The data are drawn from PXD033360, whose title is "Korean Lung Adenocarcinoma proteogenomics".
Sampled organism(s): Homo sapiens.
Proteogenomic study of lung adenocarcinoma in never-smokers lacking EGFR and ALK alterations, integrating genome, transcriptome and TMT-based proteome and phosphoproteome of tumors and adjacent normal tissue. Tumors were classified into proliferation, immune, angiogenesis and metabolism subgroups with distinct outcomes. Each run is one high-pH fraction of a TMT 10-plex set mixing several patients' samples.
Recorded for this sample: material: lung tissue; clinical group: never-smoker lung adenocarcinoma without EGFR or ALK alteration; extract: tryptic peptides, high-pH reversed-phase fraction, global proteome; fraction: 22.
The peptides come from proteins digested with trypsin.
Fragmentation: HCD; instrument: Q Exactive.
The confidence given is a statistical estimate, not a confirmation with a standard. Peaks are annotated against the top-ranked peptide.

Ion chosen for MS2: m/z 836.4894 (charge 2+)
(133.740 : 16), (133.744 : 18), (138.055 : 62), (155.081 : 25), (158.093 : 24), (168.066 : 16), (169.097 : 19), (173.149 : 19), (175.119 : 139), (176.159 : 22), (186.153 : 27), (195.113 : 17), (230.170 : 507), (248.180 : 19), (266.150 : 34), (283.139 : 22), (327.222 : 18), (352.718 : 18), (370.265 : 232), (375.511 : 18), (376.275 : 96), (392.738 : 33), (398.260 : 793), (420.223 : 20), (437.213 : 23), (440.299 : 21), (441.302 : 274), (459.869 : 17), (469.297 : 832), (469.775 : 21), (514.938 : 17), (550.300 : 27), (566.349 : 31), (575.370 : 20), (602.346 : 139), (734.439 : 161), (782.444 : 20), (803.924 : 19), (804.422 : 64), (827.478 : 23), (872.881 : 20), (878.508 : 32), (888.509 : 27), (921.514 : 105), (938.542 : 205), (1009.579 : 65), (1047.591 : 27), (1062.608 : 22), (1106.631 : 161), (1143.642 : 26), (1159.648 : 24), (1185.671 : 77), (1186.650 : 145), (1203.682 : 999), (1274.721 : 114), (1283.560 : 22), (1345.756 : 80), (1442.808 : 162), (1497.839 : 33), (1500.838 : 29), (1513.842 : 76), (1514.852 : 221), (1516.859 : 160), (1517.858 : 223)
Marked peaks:
175.119	y1 +R
392.738	y7++
938.542	y9 +PG
469.775	y9++
1009.579	y10 +A
1106.631	y11 +P
1203.682	y12 +P
602.346	y12++
1274.721	y13 +A
1345.756	y14 +A
327.222	b1 +[+229.1629]-P
398.260	b2 +A
469.297	b3 +A
566.349	b4 +P
734.439	b6 +PA
888.509	b8 +PG
158.093	y1-NH3
921.514	y9-NH3
1185.671	y12-H2O
1186.650	y12-NH3
370.265	a2
441.302	a3
827.478	parent-H2O++
155.081	PG internal
169.097	AP internal
195.113	PP internal
266.150	APP internal
283.139	PGQ internal
420.223	PPAPG internal
437.213	PGPGQ internal
550.300	PGPGQL internal
230.170	whole tag
Assignment: [+229.1629]-PAAPPAPGPGQLTLR - 0.99
Modifications: a TMT 6/10/11-plex tag on the N-terminus
Formula: C73[13C]4H127N20[15N]O20
Calculated monoisotopic mass: 1670.9671 Da
Share of listed intensity explained: 77%
Bonds covered: 8 of 14
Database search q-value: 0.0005
Source protein: Synaptic vesicle membrane protein VAT-1 homolog (VAT1, Q99536)
Taxon: Homo sapiens
Observed mass: 1670.964 Da
Residues the ladder does not order: P7-G8, P9-L14